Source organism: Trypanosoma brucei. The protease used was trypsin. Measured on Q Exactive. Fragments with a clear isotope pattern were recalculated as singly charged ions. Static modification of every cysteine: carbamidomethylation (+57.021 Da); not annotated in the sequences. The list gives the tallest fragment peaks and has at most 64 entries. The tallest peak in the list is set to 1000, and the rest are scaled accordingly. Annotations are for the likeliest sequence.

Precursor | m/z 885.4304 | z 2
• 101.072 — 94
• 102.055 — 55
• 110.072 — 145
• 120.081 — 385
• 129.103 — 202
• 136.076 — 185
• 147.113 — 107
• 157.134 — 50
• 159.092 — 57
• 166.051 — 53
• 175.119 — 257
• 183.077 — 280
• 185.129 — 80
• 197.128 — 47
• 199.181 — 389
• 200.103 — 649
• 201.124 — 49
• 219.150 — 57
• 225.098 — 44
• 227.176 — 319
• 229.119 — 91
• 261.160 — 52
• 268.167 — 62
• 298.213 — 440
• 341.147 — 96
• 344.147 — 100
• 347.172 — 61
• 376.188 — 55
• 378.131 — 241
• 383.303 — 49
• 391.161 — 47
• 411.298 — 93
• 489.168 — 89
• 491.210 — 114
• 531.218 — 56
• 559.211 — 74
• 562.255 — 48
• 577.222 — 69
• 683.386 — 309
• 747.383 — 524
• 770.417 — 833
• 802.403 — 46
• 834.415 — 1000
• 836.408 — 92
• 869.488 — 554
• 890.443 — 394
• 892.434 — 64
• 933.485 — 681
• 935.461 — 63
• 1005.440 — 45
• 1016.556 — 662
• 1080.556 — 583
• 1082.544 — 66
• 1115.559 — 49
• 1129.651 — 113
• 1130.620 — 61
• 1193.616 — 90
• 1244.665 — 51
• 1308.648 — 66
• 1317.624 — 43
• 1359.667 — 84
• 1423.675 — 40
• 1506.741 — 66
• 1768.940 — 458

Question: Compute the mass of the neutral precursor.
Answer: Applying (m/z − 1.00728) × 2 yields 1768.846 Da.

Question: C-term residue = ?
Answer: R, that is, arginine.

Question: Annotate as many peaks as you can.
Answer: 175.119 [y1] | 747.383 [y6] | 834.415 [y7] | 933.485 [y8] | 1080.556 [y9] | 1423.675 [y12] | 200.103 [b2] | 347.172 [b3] | 577.222 [b5] | 683.386 [y6-CH4SO] | 770.417 [y7-CH4SO] | 869.488 [y8-CH4SO] | 1016.556 [y9-CH4SO] | 1244.665 [y11-CH4SO] | 183.077 [b2-NH3] | 559.211 [b5-H2O] | 344.147 [DDL internal] | 376.188 [DLF internal] | 378.131 [FDD internal] | 391.161 [QFD internal] | 101.072 [Imm-Q] | 120.081 [Imm-F]

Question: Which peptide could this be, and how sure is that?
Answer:
1. AQFDDLFVSPM(ox)QTVR (confidence 99%)

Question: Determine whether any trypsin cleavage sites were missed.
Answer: No site was missed.

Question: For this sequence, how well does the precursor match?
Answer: Theoretical m/z 885.4300; mass error +0.5 ppm.

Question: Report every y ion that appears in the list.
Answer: y1, y6, y7, y8, y9 and y12.